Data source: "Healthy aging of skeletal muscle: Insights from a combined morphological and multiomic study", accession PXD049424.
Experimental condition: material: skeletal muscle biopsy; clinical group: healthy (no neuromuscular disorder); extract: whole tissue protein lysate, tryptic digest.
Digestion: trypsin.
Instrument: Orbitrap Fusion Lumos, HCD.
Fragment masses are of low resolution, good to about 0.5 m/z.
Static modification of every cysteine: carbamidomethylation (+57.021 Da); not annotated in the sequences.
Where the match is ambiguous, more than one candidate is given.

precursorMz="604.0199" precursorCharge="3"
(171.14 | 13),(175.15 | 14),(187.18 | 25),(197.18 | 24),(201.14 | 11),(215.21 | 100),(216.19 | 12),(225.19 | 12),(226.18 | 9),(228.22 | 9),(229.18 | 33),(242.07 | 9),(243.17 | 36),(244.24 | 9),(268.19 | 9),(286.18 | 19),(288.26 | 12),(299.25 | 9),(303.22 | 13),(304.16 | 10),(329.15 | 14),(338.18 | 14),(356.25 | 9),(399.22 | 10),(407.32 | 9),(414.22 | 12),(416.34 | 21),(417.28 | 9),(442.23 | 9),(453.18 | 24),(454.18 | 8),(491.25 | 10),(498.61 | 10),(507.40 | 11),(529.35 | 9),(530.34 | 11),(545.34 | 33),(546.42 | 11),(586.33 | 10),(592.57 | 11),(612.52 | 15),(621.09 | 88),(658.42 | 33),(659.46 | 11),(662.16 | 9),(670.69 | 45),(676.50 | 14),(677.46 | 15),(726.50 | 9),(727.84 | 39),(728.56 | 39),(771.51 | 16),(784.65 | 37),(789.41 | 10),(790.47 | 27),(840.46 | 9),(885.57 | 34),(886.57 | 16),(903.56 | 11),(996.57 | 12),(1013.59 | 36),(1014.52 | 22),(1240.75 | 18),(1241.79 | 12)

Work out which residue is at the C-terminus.
Lysine, symbol K.

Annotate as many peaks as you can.
303.22  y2
416.34  y3
545.34  y4
658.42  y5
771.51  y6
885.57  y7
1013.59  y8
507.40  y8++
592.57  y10++
1240.75  y11
621.09  y11++
670.69  y12++
727.84  y13++
784.65  y14++
243.17  b2
356.25  b3
286.18  y2-NH3
996.57  y8-NH3
225.19  b2-H2O
338.18  b3-H2O
453.18  b4-H2O
215.21  a2
399.22  b8++ or y3-NH3
454.18  b4-H2O isotope
546.42  y4 isotope
659.46  y5 isotope
886.57  y7 isotope
1014.52  y8 isotope
1241.79  y11 isotope

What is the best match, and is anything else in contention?
EIIDVGGIQNLIELRK
How sure: very high, 99%

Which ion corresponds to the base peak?
m/z 215.21 is assigned as a2, that is, the first 2 residues (EI), charge 1+, minus CO.